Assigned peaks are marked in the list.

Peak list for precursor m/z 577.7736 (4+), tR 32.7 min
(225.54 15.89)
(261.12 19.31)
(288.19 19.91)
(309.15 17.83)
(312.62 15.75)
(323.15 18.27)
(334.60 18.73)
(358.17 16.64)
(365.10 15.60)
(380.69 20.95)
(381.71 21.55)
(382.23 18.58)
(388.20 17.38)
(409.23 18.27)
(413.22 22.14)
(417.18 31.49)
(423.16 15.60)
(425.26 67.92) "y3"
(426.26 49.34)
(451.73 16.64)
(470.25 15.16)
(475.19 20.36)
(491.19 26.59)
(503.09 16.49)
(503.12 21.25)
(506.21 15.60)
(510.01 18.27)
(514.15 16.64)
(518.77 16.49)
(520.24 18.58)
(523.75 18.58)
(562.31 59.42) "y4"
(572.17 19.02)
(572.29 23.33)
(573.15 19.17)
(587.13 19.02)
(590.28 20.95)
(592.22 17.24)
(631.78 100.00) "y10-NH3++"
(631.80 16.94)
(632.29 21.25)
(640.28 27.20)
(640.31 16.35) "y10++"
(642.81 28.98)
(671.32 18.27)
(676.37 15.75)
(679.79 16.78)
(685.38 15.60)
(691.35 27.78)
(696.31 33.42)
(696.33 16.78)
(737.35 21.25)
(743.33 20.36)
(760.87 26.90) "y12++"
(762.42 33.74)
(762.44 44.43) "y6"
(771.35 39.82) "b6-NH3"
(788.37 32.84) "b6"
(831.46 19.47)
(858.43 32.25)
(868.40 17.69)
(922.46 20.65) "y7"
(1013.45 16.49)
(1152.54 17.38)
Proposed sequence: (carb)-FEKGPWLQQDNC(cam)SLHHLR (long shot, 20%) / FEK(carb)GPWLQQDNC(cam)SLHHLR (long shot, 15%) / anything else (likely, 65%)
Neutral mass: 2307.065 Da

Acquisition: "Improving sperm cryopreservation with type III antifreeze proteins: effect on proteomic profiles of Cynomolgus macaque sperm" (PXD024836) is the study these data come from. Conditions of this sample: organism: Macaca fascicularis; material: sperm. The digest was prepared with trypsin. Recorded on timsTOF Pro.